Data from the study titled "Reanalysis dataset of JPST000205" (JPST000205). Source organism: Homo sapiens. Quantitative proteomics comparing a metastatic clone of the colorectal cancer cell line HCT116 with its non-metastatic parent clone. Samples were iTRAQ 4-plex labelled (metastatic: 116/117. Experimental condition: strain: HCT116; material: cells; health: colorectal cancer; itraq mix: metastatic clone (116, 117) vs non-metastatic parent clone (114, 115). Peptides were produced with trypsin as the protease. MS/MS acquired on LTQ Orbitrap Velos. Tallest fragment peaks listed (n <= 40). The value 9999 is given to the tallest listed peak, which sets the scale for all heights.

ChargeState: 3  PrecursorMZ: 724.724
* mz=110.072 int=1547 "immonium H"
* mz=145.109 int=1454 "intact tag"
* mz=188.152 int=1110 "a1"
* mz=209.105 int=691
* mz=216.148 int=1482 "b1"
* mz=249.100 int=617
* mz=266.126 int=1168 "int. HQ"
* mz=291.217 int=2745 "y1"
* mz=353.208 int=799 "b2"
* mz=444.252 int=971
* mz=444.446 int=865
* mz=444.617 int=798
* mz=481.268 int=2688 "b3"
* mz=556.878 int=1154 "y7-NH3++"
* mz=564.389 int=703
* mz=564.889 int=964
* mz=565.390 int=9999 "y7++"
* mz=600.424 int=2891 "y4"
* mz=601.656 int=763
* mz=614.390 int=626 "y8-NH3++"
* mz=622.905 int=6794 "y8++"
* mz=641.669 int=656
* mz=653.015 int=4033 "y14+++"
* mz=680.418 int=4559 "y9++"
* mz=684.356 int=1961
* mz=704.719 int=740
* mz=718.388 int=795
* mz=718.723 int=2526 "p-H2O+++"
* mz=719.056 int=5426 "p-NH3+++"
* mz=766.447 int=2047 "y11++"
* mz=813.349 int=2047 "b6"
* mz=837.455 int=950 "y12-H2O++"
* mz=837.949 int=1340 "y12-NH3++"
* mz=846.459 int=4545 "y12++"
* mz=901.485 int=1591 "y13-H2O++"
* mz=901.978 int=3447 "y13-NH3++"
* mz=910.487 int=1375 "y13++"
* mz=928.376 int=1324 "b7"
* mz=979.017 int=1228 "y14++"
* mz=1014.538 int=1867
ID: (itraq4)-AHQC(cam)GDDDK(itraq4)TRPLVK(itraq4)
How sure: almost certain
Other candidates: none close
Modified residues: an iTRAQ 4-plex tag on the N-terminus, carbamidomethylation on C4, an iTRAQ 4-plex tag on K9 and an iTRAQ 4-plex tag on K15
Elemental formula: C83[13C]9H154N27[15N]3O28S
Theoretical neutral mass: 2171.1483 Da
Explained intensity: 85%
Bond coverage: 9 of 14